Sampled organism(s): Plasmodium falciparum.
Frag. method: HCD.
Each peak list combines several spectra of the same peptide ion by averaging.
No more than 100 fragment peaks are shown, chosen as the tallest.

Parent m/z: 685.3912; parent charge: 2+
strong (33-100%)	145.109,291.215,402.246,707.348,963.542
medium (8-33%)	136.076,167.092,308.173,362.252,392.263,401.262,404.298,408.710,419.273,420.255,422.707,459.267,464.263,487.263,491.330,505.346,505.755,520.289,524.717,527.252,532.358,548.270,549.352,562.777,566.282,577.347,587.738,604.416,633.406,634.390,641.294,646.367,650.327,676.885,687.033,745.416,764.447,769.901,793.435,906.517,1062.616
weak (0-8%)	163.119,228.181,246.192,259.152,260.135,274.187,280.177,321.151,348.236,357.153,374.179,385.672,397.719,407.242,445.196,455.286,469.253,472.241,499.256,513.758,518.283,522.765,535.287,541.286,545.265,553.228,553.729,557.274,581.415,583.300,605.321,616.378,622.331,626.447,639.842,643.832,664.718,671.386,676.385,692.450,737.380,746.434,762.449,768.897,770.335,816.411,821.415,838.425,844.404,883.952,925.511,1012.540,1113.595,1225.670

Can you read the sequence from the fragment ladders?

For precursor m/z 685.3912 and charge 2+: neutral mass 1368.768 Da.

y series, read from the C-terminus, starting from water plus a proton (19.018):
y1 291.215: +272.197 = K(+144.10)
y2 419.273: +128.058 = Q
y3 532.358: +113.085 = L/I
y4 633.406: +101.048 = T
y ion 793.435: +160.029 = a gap that could be C + G
y ion 906.517: +113.082 = L/I
y ion 963.542: +57.025 = G
y ion 1062.616: +99.074 = V
Remainder from the last y ion to MH+: 307.16 = Y with the terminal +144.10

Reading the b ions from the N-terminus, with a proton (1.007) as the start:
b1 308.173: +307.166 = Y with the terminal +144.10
b2 407.242: +99.069 = V
b3 464.263: +57.021 = G
b4 577.347: +113.084 = L/I
b ion 737.380: +160.033 = a gap that could be C + G
b ion 838.425: +101.045 = T
Subtract the last b ion from the whole peptide (MH+, less water): 513.34 = a gap of unknown composition

The steps fix (itraq4)-YVGL[160.033]TLQK(itraq4), where a mass stands for residues that they leave open. I and L are not distinguished.

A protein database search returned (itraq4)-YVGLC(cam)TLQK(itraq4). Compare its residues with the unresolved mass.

160.033 Da is C(cam), whose residues add up to 160.031.
The whole peptide comes to 1368.768 Da, against 1368.768 measured.

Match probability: 0.99
Peak assignments:
ion	m/z
immonium Y	136.076
cleaved tag	145.109
y1-NH3	274.187
a1	280.177
y1	291.215
b1	308.173
y2-H2O	401.262
y2-NH3	402.246
b2	407.242
y2	419.273
b3	464.263
y3	532.358
a4	549.352
b4	577.347
y4-NH3	616.378
y4	633.406
parent-H2O^2	676.385
parent-NH3^2	676.885
b5	737.380
y5	793.435
b6	838.425
y6	906.517
y7	963.542
y8	1062.616